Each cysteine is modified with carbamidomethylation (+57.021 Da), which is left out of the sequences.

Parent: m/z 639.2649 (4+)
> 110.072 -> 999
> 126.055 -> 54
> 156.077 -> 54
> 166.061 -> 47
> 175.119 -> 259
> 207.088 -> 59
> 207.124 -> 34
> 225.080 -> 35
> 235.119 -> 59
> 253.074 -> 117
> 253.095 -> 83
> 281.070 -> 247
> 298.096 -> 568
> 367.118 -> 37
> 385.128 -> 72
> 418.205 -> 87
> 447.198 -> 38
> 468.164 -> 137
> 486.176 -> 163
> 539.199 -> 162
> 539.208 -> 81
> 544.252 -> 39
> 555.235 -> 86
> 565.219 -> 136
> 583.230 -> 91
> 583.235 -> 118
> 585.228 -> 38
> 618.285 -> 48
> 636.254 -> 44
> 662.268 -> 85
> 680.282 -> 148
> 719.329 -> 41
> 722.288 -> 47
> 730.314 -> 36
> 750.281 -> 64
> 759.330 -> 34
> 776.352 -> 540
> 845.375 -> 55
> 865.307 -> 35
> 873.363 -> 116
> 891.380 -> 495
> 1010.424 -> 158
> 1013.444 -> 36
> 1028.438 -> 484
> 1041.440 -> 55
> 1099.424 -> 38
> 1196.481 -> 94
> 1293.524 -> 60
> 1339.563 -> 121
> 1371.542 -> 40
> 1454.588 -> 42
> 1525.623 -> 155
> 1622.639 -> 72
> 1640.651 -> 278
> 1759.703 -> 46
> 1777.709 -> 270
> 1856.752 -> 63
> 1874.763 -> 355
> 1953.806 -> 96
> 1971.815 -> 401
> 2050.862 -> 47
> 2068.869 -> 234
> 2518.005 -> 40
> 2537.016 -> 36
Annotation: 175.12 = y1 +R | 418.21 = y3 +QD | 618.29 = y5 +AE | 719.33 = y6 +T | 776.35 = y7 +G | 891.38 = y8 +N[Deamidated] | 1028.44 = y9 +H | 1339.56 = y12 +SSH | 1454.59 = y13 +D | 1525.62 = y14 +A | 1640.65 = y15 +D | 1777.71 = y16 +H | 1874.76 = y17 +P | 1971.82 = y18 +P | 2068.87 = y19 +P | 298.10 = b2 +CH | 385.13 = b3 +S | 486.18 = b4 +T | 583.23 = b5 +P | 680.28 = b6 +P | 873.36 = y8-H2O | 1010.42 = y9-H2O | 1622.64 = y15-H2O | 1759.70 = y16-H2O | 1856.75 = y17-H2O | 1953.81 = y18-H2O | 2050.86 = y19-H2O | 367.12 = b3-H2O | 468.16 = b4-H2O | 565.22 = b5-H2O | 662.27 = b6-H2O | 759.33 = b7-H2O | 1371.54 = b13-H2O | 555.24 = a5 | 207.12 = PH-CO internal | 235.12 = PH internal | 253.10 = HD internal | 447.20 = PPHD internal | 544.25 = PPPHD internal | 110.07 = immonium H
Proposed peptide: CHSTPPPHDADSSHHN[Deamidated]GTAEQDR
Match probability: 0.99
Alternatives: nothing close
Theoretical neutral mass: 2553.0323 Da
Observed mass: 2553.030 Da

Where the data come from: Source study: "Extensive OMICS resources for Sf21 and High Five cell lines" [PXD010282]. Organisms in this study: Spodoptera frugiperda and Trichoplusia ni. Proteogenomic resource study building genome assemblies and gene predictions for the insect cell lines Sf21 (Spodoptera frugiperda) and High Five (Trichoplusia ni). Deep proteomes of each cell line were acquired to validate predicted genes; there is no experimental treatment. Sample conditions: strain: Sf21; material: cells; extract: tryptic peptides, high pH reversed-phase prefractionated; method: MaxQuant Andromeda peak list, HCD FTMS. The digesting enzyme was trypsin. Fragment m/z values are singly charged equivalents where a charge could be assigned, and as recorded otherwise.